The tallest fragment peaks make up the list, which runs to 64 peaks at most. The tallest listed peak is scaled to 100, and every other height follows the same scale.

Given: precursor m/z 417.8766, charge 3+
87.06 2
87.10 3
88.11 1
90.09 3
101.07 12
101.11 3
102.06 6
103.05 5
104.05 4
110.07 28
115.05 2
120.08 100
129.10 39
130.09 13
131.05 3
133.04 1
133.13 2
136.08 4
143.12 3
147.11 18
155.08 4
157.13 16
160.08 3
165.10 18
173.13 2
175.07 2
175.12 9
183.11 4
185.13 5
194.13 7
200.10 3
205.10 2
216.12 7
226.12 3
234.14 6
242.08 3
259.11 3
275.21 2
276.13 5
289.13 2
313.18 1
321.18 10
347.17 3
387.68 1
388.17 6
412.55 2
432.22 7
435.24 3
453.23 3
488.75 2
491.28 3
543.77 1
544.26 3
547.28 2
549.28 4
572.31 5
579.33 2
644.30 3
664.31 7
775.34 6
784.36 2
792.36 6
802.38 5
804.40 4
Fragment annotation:
y1: 147.11
y2: 275.21
y3: 435.24
y4: 549.28
y5: 664.31
y6: 792.36
y7²⁺: 453.23
y8²⁺: 488.75
b2: 276.13
b3: 347.17
y1-H2O: 129.10
y1-NH3: 130.09
y6-NH3: 775.34
y6-H2O²⁺: 387.68
y6-NH3²⁺: 388.17
y9-H2O²⁺: 543.77
b2-NH3: 259.11
int(AL-CO): 157.13
int(AL): 185.13
int(QA): 200.10
int(C[Carbamidomethyl]K): 289.13
int(QAL): 313.18
imm. N: 87.06
imm. Q: 101.07
imm. K: 101.11
imm. F: 120.08
imm. C(cam): 133.04
Sequences that fit:
1. FQALQDNC[Carbamidomethyl]KK (prob. 99%)
PTMs: carbamidomethylation on C8
Elemental formula: C53H86N16O17S
Calculated monoisotopic mass: 1250.6078 Da
Mass error: +0.2 ppm
Bonds covered: 8 of 9
Protein's organism: Homo sapiens
Observed mass: 1250.608 Da

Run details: In terms of species, the sample is from Homo sapiens. Experimental condition: material: cultured cells; fraction: HILIC fraction 14. Enzyme: trypsin. Method used for fragmentation: HCD.